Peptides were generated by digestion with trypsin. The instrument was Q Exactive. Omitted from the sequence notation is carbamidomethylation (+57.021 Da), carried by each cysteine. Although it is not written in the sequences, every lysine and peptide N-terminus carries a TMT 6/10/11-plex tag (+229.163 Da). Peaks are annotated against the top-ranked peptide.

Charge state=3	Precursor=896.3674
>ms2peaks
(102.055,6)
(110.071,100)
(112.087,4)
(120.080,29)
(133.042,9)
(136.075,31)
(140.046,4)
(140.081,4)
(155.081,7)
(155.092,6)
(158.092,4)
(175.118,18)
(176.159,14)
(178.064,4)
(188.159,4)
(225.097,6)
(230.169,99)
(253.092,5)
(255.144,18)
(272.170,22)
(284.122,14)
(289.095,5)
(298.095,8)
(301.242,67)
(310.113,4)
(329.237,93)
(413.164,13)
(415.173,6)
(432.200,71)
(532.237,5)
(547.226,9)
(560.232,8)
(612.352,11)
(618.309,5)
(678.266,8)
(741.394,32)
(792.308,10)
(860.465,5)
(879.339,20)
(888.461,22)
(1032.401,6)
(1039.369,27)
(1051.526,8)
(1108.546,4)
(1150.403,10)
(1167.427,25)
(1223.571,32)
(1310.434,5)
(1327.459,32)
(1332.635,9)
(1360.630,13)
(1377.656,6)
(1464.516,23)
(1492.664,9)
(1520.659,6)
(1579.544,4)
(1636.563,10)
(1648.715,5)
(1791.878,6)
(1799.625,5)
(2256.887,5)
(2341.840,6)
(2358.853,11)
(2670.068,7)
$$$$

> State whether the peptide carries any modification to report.
No modification to report.

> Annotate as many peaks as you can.
102.055 immonium E, 110.071 immonium H, 112.087 immonium R-NH3, 120.080 immonium F, 133.042 immonium C(cam), 136.075 immonium Y, 155.081 int(PG), 158.092 y1-NH3, 175.118 y1, 225.097 int(DH-CO), 230.169 cleaved tag, 253.092 int(DH), 255.144 y2-NH3, 272.170 y2, 284.122 int(PGE), 289.095 int(CQ), 298.095 int(HC), 301.242 a1, 310.113 int(GDH), 329.237 b1, 413.164 int(PGEE), 415.173 y3-NH3, 432.200 y3, 547.226 y4, 560.232 int(PGEEF), 612.352 b4, 678.266 y5, 741.394 b5, 792.308 y6, 860.465 a6, 879.339 y7, 888.461 b6, 1039.369 y8, 1051.526 b7, 1108.546 b8, 1150.403 y9-NH3, 1167.427 y9, 1223.571 b9, 1310.434 y10-NH3, 1327.459 y10, 1332.635 a10, 1360.630 b10, 1464.516 y11, 1492.664 a11, 1520.659 b11, 1579.544 y12, 1636.563 y13, 1648.715 b12, 1799.625 y14, 2341.840 y19-NH3, 2358.853 y19

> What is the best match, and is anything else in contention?
VPGEEFYGDHCQCSNMDCPR
Match confidence: firm, 99%
Other contenders: nothing close